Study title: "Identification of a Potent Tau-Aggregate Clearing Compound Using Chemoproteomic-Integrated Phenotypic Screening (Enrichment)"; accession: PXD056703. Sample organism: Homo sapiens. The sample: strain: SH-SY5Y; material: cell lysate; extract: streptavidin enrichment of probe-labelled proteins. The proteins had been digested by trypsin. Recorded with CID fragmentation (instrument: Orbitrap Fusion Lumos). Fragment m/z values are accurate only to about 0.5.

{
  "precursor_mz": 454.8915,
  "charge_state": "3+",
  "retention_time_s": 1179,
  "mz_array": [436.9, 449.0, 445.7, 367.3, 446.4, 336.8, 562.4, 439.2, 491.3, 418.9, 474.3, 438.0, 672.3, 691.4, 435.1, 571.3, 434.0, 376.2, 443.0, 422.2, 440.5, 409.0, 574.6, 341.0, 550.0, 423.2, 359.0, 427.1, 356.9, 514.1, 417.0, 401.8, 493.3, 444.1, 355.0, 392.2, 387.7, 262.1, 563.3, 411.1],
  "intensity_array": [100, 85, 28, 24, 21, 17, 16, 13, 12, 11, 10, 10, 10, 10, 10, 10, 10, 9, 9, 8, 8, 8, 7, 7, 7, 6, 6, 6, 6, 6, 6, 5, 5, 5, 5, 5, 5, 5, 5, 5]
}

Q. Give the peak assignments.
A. {"y2 +SR": 262.1, "y5 +GDH": 571.3, "y6 +T": 672.3, "y6^2": 336.8, "y8^2 +AE": 436.9, "b3 +(tmt)-GGF": 491.3, "b4 +A": 562.4, "b5 +E": 691.4, "p-18^3": 449.0, "b4 13C": 563.3}

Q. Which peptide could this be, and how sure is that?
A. {"(tmt)-GGFAETGDHSR": "very high, 99%"}

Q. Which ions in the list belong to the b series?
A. b3, b4 and b5.

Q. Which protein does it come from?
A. G patch domain-containing protein 2 (GPATCH2, Q9NW75), residues 45 to 55.